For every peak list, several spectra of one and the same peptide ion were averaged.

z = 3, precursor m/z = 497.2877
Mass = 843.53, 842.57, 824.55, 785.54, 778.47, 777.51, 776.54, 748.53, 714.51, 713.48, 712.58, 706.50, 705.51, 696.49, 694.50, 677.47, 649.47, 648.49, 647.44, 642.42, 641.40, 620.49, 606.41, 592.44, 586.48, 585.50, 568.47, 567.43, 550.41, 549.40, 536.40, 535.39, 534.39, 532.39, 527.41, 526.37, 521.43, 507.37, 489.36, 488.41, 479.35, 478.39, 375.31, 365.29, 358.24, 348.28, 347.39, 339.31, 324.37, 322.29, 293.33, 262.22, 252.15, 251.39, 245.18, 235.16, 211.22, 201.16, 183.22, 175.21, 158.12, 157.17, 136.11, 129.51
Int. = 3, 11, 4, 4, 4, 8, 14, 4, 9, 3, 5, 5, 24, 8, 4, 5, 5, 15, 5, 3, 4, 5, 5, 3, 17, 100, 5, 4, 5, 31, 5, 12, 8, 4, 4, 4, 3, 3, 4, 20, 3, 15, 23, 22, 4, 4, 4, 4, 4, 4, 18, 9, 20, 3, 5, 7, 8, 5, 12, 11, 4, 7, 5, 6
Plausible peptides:
1. NHILAVGAEPLLSR - almost certain
PTMs: none
Chemical formula: C66H112N20O19
Bonds covered: 12 of 13
Residues the ladder does not order: N1-H2
Peak identities:
mz,ion
157.17,y1-H2O+
175.21,y1+
183.22,b3++
235.16,b2-NH3+
252.15,b2+
262.22,y2+
293.33,y5++
348.28,b3-NH3+
365.29,b3+
375.31,y3+
478.39,b4+
479.35,b4+ M+1
488.41,y4+
489.36,y4+ M+1
532.39,b5-NH3+
549.40,b5+
550.41,b5+ M+1
567.43,y5-H2O+
568.47,y5-NH3+
585.50,y5+
586.48,y5+ M+1
648.49,b6+
696.49,y6-H2O+
705.51,b7+
706.50,b7+ M+1
714.51,y6+
776.54,b8+
777.51,b8+ M+1
785.54,y7+
842.57,y8+
843.53,y8+ M+1

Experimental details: The sample material stems from Zea mays. Fragmented by HCD. Fragment tolerance: 0.5 m/z.